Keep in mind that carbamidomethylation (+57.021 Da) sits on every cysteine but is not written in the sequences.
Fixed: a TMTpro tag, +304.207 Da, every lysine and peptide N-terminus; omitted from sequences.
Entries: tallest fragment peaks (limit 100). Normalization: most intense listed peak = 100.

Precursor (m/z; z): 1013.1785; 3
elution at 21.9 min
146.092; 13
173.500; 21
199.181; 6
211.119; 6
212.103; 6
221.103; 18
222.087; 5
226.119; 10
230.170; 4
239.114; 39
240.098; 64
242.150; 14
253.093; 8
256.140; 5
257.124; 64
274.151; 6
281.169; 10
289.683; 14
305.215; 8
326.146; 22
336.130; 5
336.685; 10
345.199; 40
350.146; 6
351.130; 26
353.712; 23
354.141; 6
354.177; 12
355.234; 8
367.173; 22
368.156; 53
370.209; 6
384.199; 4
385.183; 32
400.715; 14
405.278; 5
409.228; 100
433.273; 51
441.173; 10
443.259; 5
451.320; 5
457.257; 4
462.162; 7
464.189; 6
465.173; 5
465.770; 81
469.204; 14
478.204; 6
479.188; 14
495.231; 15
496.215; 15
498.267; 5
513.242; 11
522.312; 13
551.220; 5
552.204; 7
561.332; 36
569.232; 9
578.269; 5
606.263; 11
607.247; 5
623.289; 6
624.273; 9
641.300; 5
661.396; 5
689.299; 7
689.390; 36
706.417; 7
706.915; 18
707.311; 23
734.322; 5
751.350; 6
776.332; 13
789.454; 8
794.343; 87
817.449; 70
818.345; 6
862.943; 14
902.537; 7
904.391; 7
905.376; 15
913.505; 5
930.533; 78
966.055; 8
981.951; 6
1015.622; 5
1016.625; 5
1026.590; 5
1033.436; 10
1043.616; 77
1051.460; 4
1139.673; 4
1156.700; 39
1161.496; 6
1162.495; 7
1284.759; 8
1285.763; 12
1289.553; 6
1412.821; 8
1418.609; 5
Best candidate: QQQQLLIQQQQQQQQPQQNHM[Oxidation]S (probable, 90%)
Modified residues: oxidation on M21
Intensity explained: 33%
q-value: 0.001
Protein's organism: Rattus norvegicus
Order not fixed by the main ion series: Q10-S22
Fragment ions:
ion	m/z
whole tag	305.22
y3-CH4SO	326.15
internal QQP	354.18
internal QLL	355.23
internal QQL	370.21
internal QQQ	385.18
a1	405.28
b1	433.27
internal QQQL	498.27
internal QQQQ	513.24
b2	561.33
a3	661.40
b3	689.39
a4	789.45
b4	817.45
a5	902.54
b5-NH3	913.51
b5	930.53
a6	1015.62
a6 M+1	1016.63
b6-NH3	1026.59
b6	1043.62
b7-NH3	1139.67
b7	1156.70
b8	1284.76
b8 M+1	1285.76
b9	1412.82

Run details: The biological material was derived from Rattus norvegicus. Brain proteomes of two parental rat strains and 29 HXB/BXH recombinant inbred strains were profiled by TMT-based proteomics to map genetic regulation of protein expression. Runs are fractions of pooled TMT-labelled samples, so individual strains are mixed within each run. Experimental condition: material: whole brain. Digestion: trypsin. Instrument: Orbitrap Fusion; fragmentation: HCD.